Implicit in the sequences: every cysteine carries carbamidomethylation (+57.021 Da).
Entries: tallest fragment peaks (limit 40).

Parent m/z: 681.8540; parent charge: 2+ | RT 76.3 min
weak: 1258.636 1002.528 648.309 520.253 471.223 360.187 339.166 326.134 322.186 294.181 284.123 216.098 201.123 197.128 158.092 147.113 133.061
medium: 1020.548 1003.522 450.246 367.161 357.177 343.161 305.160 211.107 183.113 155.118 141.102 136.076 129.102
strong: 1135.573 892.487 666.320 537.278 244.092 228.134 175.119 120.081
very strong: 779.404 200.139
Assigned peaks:
200.139 → a2
779.404 → y7
228.134 → b2
537.278 → y5
666.320 → y6
1135.573 → y10
892.487 → y8
120.081 → Imm-F
175.119 → y1
244.092 → internal DQ
1020.548 → y9
211.107 → b2-NH3
1003.522 → y9-NH3
357.177 → internal LDQ
450.246 → y4
305.160 → y2-NH3
343.161 → b3
326.134 → b3-NH3
648.309 → y6-H2O
158.092 → y1-NH3
216.098 → internal SGA
520.253 → y5-NH3
1002.528 → y9-H2O
471.223 → b4
322.186 → y2
Sequence: NLDQLLESGAFR [secure]
Mods: none; Elemental formula: C59H95N17O20; Calculated mass: 1361.6939 Da; Precursor mass error: -0.4 ppm; Backbone bonds with an ion: 9 of 11; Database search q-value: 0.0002; Order taken from the database: N1-L2, G9-A10

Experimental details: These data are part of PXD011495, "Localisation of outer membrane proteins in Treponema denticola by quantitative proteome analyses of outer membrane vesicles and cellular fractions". Taxon: Treponema denticola ATCC 35405. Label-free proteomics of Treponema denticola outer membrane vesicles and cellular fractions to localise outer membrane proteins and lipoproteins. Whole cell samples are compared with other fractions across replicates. Sample conditions: strain: ATCC 35405. Enzyme: trypsin. What were the spectra measured on? Q Exactive.